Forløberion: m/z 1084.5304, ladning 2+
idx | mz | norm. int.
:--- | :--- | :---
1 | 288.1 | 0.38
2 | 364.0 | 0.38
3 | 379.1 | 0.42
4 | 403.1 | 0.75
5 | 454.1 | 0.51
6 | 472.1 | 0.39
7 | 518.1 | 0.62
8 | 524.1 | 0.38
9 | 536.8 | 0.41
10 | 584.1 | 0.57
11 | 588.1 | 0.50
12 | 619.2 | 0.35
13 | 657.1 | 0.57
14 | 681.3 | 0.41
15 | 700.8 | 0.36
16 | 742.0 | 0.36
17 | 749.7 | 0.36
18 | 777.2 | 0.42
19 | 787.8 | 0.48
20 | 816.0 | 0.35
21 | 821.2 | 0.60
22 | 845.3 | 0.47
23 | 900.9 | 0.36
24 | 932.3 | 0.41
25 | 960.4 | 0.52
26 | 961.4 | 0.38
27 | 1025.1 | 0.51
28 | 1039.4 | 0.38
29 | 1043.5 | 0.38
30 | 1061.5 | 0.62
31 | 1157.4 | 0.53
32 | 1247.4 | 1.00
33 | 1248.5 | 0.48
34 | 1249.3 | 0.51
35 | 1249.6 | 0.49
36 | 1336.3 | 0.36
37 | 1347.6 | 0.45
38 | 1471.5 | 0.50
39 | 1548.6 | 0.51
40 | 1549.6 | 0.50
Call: SSTGTWTTVWTDLLTDLDR
Match confidence: fairly confident
Modifications: none | Calculated monoisotopic mass: 2167.0433 Da | Mass error: +1.3 ppm | Share of listed intensity explained: 30% | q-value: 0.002 | From protein: Ribulose bisphosphate carboxylase large chain (cbbL, Q10WH6) | Position in protein: 62-80 | Organism: Trichodesmium erythraeum | Cleavage: one end was not made by the enzyme | Order not shown by the fragments: S1-W6, T7-V9, L17-R19
Fragment matches: y3 = 403.1, y4 = 518.1, y5 = 619.2, y7 = 845.3, y8 = 960.4, y8 iso1 = 961.4, y9 = 1061.5, y10 = 1247.4, y10 iso1 = 1248.5, y13 = 1548.6

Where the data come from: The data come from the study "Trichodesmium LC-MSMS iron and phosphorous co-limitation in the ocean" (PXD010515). Species: Trichodesmium erythraeum IMS101. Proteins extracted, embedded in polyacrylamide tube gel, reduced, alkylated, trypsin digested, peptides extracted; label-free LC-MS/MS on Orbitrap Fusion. Conditions of this sample: strain: IMS101. Enzyme used for proteolysis: trypsin. Acquired on Orbitrap Fusion. Fragment masses are of low resolution, good to about 0.5 m/z.